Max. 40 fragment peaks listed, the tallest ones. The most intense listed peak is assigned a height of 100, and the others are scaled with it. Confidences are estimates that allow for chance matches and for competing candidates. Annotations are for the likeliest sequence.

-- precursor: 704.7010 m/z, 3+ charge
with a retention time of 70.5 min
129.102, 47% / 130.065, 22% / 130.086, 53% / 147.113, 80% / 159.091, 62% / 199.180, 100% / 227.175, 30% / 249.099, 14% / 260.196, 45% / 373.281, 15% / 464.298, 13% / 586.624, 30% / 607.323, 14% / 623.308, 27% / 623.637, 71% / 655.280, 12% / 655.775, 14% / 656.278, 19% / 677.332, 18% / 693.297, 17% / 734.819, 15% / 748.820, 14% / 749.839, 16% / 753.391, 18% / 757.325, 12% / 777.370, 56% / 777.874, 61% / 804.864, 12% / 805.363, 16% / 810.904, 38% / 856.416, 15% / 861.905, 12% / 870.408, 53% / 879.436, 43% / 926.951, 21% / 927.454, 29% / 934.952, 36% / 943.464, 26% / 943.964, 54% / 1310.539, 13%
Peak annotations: 147.113 (y1 +K), 260.196 (y2 +L), 373.281 (y3 +L), 753.391 (y12++), 810.904 (y13++ +D), 879.436 (y14++ +H), 586.624 (y14+++), 943.464 (y15++ +Q), 227.175 (b2 +LI), 607.323 (b5 +QHD), 677.332 (b11++), 777.370 (b13++ +AE), 870.408 (b14++ +W), 926.951 (b15++ +L), 129.102 (y1-H2O), 130.086 (y1-NH3), 934.952 (y15-NH3++), 861.905 (b14-NH3++), 199.180 (a2), 159.091 (immonium W), 777.874 (b13++ 13C), 927.454 (b15++ 13C), 943.964 (y15++ 13C)
Best match: LIQHDYSQRPDAEWLLK
Match confidence: near certain, 99%
Calculated monoisotopic mass: 2111.0800 Da; Error: +0.6 ppm; Bonds covered: 9 of 16; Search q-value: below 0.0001

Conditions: The digestion used trypsin. The measurements used Orbitrap Exploris 480 as the mass spectrometer and HCD for fragmentation.